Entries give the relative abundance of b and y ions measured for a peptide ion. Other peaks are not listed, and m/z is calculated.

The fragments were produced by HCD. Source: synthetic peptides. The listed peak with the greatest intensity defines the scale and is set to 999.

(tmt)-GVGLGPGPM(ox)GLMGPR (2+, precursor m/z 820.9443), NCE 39
* 175.119 140 y1
* 272.172 160 y2
* 287.192 729 b1
* 329.193 190 y3
* 386.260 709 b2
* 443.282 999 b3
* 460.234 110 y4
* 556.366 949 b4
* 573.318 80 y5
* 613.387 999 b5
* 630.339 300 y6
* 710.440 50 b6
* 767.461 490 b7
* 1028.502 80 y10
* 1085.523 60 y11
* 1255.629 50 y13

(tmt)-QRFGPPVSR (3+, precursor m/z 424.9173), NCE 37
* 120.081 370 imm F
* 175.119 549 y1
* 229.640 60 y4²⁺
* 257.669 200 b2²⁺
* 262.151 80 y2
* 278.166 120 y5²⁺
* 358.229 200 b1
* 359.714 579 b4²⁺
* 361.219 70 y3
* 408.240 230 b5²⁺
* 456.766 270 b6²⁺
* 458.272 999 y4
* 506.301 80 b7²⁺
* 549.817 110 b8²⁺
* 555.325 330 y5
* 612.346 330 y6
* 718.420 40 b4
* 759.415 240 y7
* 912.525 30 b6
* 915.516 40 y8

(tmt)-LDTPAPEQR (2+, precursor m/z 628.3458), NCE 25
* 175.119 210 y1
* 303.178 879 y2
* 343.254 150 b1
* 458.281 919 b2
* 529.273 70 y4
* 559.329 260 b3
* 697.363 270 y6
* 727.419 420 b5
* 798.410 999 y7
* 913.437 190 y8
* 953.514 809 b7
* 1081.573 160 b8

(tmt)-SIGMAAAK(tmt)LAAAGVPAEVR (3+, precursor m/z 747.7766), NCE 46
* 175.119 999 y1
* 274.187 659 y2
* 317.202 699 b1
* 430.286 300 b2
* 487.308 350 b3
* 571.320 200 y5
* 594.862 380 b8²⁺
* 618.348 300 b4
* 651.404 180 b9²⁺
* 670.388 70 y6
* 686.923 150 b10²⁺
* 689.385 300 b5
* 722.442 170 b11²⁺
* 727.410 100 y7
* 741.454 60 y13²⁺
* 757.960 110 b12²⁺
* 760.422 260 b6
* 786.471 200 b13²⁺
* 798.447 120 y8
* 831.460 120 b7
* 869.484 120 y9
* 940.521 170 y10
* 1053.605 110 y11

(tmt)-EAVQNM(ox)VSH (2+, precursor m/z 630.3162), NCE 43
* 156.077 999 y1
* 243.109 559 y2
* 342.177 60 y3
* 359.213 260 b1
* 430.250 579 b2
* 529.318 869 b3
* 657.377 729 b4
* 771.420 939 b5
* 918.455 80 b6

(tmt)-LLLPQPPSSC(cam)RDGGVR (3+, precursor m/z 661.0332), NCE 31
* 175.119 435 y1
* 330.183 32 y6²⁺
* 343.254 532 b1
* 388.230 838 y4
* 456.338 387 b2
* 503.257 64 y5
* 569.422 999 b3
* 594.283 274 y11²⁺
* 706.839 612 y13²⁺
* 763.381 274 y14²⁺
* 794.534 516 b5
* 797.435 934 b12²⁺
* 819.923 306 y15²⁺
* 854.456 97 b14²⁺
* 903.990 306 b15²⁺
* 1090.506 64 y10
* 1187.559 64 y11

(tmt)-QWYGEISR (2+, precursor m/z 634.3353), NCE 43
* 175.119 949 y1
* 262.151 210 y2
* 358.229 999 b1
* 375.235 350 y3
* 504.278 30 y4
* 544.308 390 b2
* 561.299 150 y5
* 707.371 170 b3
* 724.362 140 y6
* 764.393 290 b4
* 893.435 300 b5
* 910.442 150 y7
* 1006.520 10 b6

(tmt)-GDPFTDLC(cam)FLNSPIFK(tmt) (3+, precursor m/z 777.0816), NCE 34
* 367.244 190 y4²⁺
* 376.276 370 y1
* 402.219 390 b2
* 410.760 30 y5²⁺
* 499.271 90 b3
* 523.344 699 y2
* 636.428 170 y3
* 646.340 210 b4
* 733.481 999 y4
* 747.387 140 b5
* 820.513 290 y5
* 862.414 659 b6
* 934.556 350 y6
* 975.498 300 b7
* 1047.640 50 y7
* 1135.529 240 b8
* 1194.708 30 y8
* 1282.598 120 b9
* 1395.682 60 b10
* 1509.724 30 b11

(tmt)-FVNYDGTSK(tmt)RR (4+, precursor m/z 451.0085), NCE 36
* 175.119 330 y1
* 292.857 20 y5³⁺
* 311.865 999 y6³⁺
* 331.220 10 y2
* 344.743 10 y3²⁺
* 350.207 30 y7³⁺
* 377.239 609 b1
* 388.259 40 y4²⁺
* 404.561 90 y8³⁺
* 438.782 50 y5²⁺
* 442.576 20 y9³⁺
* 467.293 480 y6²⁺
* 475.598 20 y10³⁺
* 476.307 450 b2
* 524.807 300 y7²⁺
* 542.972 50 b10³⁺
* 590.350 559 b3
* 606.338 110 y8²⁺
* 663.360 60 y9²⁺
* 712.894 40 y10²⁺
* 753.413 40 b4
* 868.440 130 b5

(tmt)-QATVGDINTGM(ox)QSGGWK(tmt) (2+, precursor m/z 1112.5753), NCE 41
* 358.229 999 b1
* 376.276 509 y1
* 429.266 669 b2
* 530.314 589 b3
* 562.355 150 y2
* 619.377 130 y3
* 629.382 180 b4
* 676.398 210 y4
* 686.403 120 b5
* 763.430 190 y5
* 801.430 719 b6
* 891.489 40 y6
* 914.514 80 b7
* 1028.557 80 b8
* 1186.627 20 b10

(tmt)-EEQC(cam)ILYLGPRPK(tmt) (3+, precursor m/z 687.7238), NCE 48
* 237.168 20 y2²⁺
* 359.213 450 b1
* 363.745 20 y4²⁺
* 376.276 290 y1
* 392.256 20 y5²⁺
* 448.798 10 y6²⁺
* 473.328 999 y2
* 488.255 390 b2
* 530.329 10 y7²⁺
* 616.314 400 b3
* 726.482 40 y4
* 776.345 430 b4
* 783.504 60 y5
* 889.429 160 b5
* 896.588 60 y6
* 1002.513 70 b6
* 1059.651 60 y7
* 1172.735 40 y8
* 1285.819 10 y9

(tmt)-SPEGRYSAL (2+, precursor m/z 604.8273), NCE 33
* 132.102 90 y1
* 203.139 180 y2
* 290.171 50 y3
* 317.202 999 b1
* 378.714 470 b5²⁺
* 446.730 70 y8²⁺
* 453.234 40 y4
* 460.245 90 b6²⁺
* 503.761 150 b7²⁺
* 539.280 300 b8²⁺
* 543.298 609 b3
* 600.319 90 b4
* 666.357 559 y6
* 795.400 30 y7
* 892.452 859 y8

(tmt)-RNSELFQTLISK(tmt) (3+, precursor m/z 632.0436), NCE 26
* 463.308 749 y2
* 552.804 500 b7²⁺
* 576.392 749 y3
* 603.327 749 b8²⁺
* 659.869 999 b9²⁺
* 716.411 749 b10²⁺
* 790.524 250 y5

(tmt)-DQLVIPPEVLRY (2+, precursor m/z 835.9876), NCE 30
* 345.197 333 b1
* 473.256 222 b2
* 550.335 111 y4
* 586.340 222 b3
* 685.408 666 b4
* 745.451 222 b11²⁺
* 798.492 999 b5
* 873.483 888 y7
* 986.567 222 y8
* 1085.635 222 y9
* 1198.719 111 y10
* 1326.778 111 y11